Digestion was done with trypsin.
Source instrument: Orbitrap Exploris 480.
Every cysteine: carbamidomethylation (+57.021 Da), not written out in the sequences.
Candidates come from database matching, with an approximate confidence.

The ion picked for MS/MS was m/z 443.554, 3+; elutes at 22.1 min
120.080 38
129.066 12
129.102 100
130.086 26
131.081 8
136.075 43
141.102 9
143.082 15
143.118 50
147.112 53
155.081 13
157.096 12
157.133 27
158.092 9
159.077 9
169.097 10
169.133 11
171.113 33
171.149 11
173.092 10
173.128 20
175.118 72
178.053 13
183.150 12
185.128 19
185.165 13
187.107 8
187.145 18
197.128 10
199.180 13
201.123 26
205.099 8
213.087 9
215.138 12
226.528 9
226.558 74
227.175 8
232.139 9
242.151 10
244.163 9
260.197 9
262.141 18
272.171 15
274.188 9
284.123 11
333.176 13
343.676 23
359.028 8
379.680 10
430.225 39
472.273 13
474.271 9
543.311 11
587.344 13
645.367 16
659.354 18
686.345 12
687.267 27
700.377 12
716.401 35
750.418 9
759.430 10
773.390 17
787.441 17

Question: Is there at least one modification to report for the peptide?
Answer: Yes. Reportable: oxidation on M5.

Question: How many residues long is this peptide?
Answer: A total of 12 residues.

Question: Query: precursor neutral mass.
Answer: 1327.640 Da, which is the difference m/z − 1.00728 multiplied by 3.

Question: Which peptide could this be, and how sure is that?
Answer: SLHSM(+15.99)DVLPADK
Confidence: 98%

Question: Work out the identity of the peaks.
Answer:
129.102	y1-H2O
130.086	y1-NH3
147.112	y1
173.128	a2
201.123	b2
262.141	y2
333.176	y3
430.225	y4
543.311	y5
687.267	b6

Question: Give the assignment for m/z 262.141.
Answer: m/z 262.141 corresponds to y2, i.e. the last 2 residues (DK), charge 1+.

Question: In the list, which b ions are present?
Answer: b2 and b6.

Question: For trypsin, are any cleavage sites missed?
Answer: None.